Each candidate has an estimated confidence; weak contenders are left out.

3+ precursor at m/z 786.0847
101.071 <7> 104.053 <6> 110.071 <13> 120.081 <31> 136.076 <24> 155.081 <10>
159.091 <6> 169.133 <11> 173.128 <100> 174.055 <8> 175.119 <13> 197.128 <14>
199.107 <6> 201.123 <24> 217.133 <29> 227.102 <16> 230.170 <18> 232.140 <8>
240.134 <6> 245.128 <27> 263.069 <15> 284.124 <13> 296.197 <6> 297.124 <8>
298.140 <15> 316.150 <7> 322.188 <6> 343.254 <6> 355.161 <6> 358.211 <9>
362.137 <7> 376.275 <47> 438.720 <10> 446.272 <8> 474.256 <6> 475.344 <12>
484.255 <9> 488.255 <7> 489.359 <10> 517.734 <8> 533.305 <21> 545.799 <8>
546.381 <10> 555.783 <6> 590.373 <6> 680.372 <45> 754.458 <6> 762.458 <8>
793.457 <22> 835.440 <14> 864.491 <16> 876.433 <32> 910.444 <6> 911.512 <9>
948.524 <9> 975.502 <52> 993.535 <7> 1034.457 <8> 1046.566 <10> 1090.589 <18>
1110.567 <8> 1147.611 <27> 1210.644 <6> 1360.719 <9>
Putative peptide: TVDM[Oxidation]VLAHLNVGPEALFSTLGR 98%
Precursor error: +2.8 ppm; Intensity explained: 53%; Backbone bonds with an ion: 14 of 21; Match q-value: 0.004; Observed mass: 2355.232 Da
Peak annotations:
101.071 <7>(?) 104.053 <6>(Imm-M) 110.071 <13>(Imm-H) 120.081 <31>(Imm-F) 136.076 <24>(?) 155.081 <10>(int(GP))
159.091 <6>(?) 169.133 <11>(?) 173.128 <100>(a2) 174.055 <8>(?) 175.119 <13>(y1) 197.128 <14>(?)
199.107 <6>(int(PE-28)) 201.123 <24>(b2) 217.133 <29>(?) 227.102 <16>(int(PE)) 230.170 <18>(?) 232.140 <8>(y2)
240.134 <6>(?) 245.128 <27>(?) 263.069 <15>(int(DM[Oxidation])) 284.124 <13>(int(GPE)) 296.197 <6>(?) 297.124 <8>(?)
298.140 <15>(b3-18) 316.150 <7>(b3) 322.188 <6>(int(LAH)) 343.254 <6>(?) 355.161 <6>(int(GPEA)) 358.211 <9>(?)
362.137 <7>(int(VDM[Oxidation])) 376.275 <47>(?) 438.720 <10>(?) 446.272 <8>(y4) 474.256 <6>(?) 475.344 <12>(?)
484.255 <9>(?) 488.255 <7>(?) 489.359 <10>(?) 517.734 <8>(?) 533.305 <21>(y5) 545.799 <8>(y10^2)
546.381 <10>(?) 555.783 <6>(b10^2) 590.373 <6>(?) 680.372 <45>(y6) 754.458 <6>(?) 762.458 <8>(?)
793.457 <22>(y7) 835.440 <14>(?) 864.491 <16>(y8) 876.433 <32>(?) 910.444 <6>(?) 911.512 <9>(?)
948.524 <9>(?) 975.502 <52>(?) 993.535 <7>(y9) 1034.457 <8>(?) 1046.566 <10>(b10-64) 1090.589 <18>(y10)
1110.567 <8>(b10) 1147.611 <27>(y11) 1210.644 <6>(?) 1360.719 <9>(y13)

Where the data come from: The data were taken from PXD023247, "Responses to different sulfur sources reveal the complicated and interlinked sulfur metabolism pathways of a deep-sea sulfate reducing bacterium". The sample was prepared from Oceanidesulfovibrio marinus. The sample: run type: fraction series; strain: CS1; material: cells. The digest was prepared with trypsin. Instrument: Q Exactive Plus; fragmentation: HCD.